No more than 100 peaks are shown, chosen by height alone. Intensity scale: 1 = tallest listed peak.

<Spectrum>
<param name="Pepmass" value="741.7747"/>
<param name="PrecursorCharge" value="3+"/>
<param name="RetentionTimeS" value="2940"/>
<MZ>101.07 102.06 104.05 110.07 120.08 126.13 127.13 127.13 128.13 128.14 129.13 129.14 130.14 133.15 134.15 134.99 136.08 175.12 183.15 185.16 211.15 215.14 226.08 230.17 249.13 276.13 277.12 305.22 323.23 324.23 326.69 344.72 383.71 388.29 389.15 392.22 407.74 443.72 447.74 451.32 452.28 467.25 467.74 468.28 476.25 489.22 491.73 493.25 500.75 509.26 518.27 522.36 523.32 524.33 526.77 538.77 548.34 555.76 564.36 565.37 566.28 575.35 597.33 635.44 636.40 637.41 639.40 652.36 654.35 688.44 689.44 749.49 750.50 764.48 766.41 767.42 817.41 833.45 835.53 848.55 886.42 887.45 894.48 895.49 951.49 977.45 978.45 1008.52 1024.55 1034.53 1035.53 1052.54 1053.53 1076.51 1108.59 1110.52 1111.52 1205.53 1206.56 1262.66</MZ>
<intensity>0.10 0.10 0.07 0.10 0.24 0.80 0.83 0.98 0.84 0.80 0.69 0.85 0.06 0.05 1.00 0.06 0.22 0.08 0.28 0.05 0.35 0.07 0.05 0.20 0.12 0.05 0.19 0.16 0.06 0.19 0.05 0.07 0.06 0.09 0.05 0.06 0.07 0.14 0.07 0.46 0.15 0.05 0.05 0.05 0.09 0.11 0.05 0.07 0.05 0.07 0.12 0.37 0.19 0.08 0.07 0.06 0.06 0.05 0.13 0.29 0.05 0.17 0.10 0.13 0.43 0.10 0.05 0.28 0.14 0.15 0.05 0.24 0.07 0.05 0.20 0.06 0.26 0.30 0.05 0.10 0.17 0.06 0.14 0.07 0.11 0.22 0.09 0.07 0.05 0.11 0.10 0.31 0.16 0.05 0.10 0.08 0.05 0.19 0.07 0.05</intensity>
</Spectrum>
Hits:
* [TMTpro]-FAENQGTPLLVIANK[TMTpro] (near certain)
Chemical formula: C89[13C]14H169N21[15N]4O28 | Monoisotopic mass: 2222.2920 Da | Matched intensity: 62% | Backbone bonds with an ion: 13 of 14 | Order taken from the database: P8-L9
Identified fragments: 134.15 reporter, 127.13 reporter, 129.14 reporter, 128.13 reporter, 127.13 reporter, 126.13 reporter, 128.14 reporter, 129.13 reporter, 451.32 y(1), 636.40 y(3), 1052.54 b(7), 565.37 y(2), 652.36 b(3), 120.08 imm F, 749.49 y(4), 766.41 b(4), 523.32 b(2), 324.23 int(PLL), 305.22 whole tag, 452.28 b(1), 894.48 b(5), 951.49 b(6), 1034.53 b(7)-18, 1035.53 b(7)-18 M+1, 102.06 imm E, 101.07 imm Q, 637.41 y(3) M+1, 848.55 y(5), 524.33 b(2) M+1, 750.50 y(4) M+1, 130.14 reporter, 767.42 b(4) M+1, 548.34 y(2)-17, 1024.55 a(7), 133.15 reporter, 1262.66 b(9)

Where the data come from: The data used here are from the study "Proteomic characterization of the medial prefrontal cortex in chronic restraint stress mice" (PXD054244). Species sampled: Mus musculus. Experimental condition: material: medial prefrontal cortex. Digested with trypsin. Instrument used: Orbitrap Fusion Lumos.